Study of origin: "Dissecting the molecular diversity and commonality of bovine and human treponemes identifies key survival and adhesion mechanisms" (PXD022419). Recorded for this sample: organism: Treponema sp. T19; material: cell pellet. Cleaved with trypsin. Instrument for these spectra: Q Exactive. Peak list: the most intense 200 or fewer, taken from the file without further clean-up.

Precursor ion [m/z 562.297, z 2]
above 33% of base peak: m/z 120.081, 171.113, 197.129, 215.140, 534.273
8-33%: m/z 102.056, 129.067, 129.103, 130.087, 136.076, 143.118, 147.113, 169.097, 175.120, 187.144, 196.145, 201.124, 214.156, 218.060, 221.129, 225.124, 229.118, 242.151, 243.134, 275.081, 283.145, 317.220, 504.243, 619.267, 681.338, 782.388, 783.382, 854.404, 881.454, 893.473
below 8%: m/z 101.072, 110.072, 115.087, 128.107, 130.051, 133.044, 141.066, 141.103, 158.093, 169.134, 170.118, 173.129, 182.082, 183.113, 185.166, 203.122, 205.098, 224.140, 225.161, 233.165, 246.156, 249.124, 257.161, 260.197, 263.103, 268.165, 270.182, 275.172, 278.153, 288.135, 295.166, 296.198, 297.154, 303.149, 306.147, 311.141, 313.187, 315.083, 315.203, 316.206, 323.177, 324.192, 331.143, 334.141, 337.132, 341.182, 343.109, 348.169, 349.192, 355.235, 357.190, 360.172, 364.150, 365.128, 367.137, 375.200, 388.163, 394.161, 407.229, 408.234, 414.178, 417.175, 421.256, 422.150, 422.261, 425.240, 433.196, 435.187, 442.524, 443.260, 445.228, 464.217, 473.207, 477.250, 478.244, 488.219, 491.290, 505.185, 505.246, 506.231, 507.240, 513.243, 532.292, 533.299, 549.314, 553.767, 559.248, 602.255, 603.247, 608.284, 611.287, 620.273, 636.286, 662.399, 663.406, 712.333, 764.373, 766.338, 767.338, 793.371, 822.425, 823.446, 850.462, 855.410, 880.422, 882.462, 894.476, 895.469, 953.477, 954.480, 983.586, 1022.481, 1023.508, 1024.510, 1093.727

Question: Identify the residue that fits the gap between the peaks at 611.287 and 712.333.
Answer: The gap amounts to 101.046; the matching residue is threonine (T) at residue mass 101.048.

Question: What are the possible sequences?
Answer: VAVAATFDAMK
Probability: 0.99

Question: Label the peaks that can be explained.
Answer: {"147.113": "y1 +K", "278.153": "y2 +M", "349.192": "y3 +A", "464.217": "y4 +D", "611.287": "y5 +F", "306.147": "y5^2", "712.333": "y6 +T", "783.382": "y7 +A", "854.404": "y8 +A", "953.477": "y9 +V", "477.250": "y9^2", "171.113": "b2 +VA", "270.182": "b3 +V", "129.103": "y1-H2O", "130.087": "y1-NH3", "766.338": "y7-NH3", "504.243": "y10-NH3^2", "143.118": "a2", "242.151": "internal AVA", "313.187": "internal AVAA", "334.141": "internal FDA", "364.150": "internal TFD", "435.187": "internal ATFD", "120.081": "imm. F", "855.410": "y8 iso1", "954.480": "y9 iso1"}
Likely interfering peptide: VEAC[Carbamidomethyl]LQFVR, 2+, precursor 561.29. Ions: y1 175.120, b2 229.118, y3 421.256, y4 549.314, y5 662.399, y6 822.425, y7 893.473